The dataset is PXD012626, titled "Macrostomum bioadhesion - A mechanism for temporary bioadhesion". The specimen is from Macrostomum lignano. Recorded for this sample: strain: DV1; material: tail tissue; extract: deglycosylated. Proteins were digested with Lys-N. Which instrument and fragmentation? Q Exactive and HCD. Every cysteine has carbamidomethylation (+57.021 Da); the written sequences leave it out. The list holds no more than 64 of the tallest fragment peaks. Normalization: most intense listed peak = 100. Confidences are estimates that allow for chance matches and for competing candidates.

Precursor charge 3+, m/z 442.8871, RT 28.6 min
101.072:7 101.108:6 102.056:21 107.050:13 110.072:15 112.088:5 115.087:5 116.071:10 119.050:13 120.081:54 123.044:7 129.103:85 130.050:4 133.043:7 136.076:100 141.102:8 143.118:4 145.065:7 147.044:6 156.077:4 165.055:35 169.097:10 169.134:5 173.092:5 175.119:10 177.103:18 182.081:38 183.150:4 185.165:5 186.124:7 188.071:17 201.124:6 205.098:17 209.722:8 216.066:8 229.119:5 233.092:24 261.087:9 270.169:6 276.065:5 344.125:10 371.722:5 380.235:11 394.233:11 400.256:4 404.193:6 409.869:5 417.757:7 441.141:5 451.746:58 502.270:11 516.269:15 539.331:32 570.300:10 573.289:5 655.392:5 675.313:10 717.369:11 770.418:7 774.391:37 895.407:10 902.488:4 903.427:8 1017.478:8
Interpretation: KGFGLRGADENY (90%)
Calculated mass: 1325.6364 Da
Precursor error: +2.3 ppm
Precursor neutral mass: 1325.639 Da
Order not fixed by the main ion series: K1-G2, F3-A8
Assigned peaks: imm(Y) (136.08), b9^2+ (451.75), imm(F) (120.08), y1 (182.08), imm(E) (102.06), b10^2+ (516.27), b8^2+ (394.23), b2-NH3 (169.10), b2 (186.12), a1 (101.11), b11^2+ (573.29), imm(R-NH3) (112.09), b9 (902.49)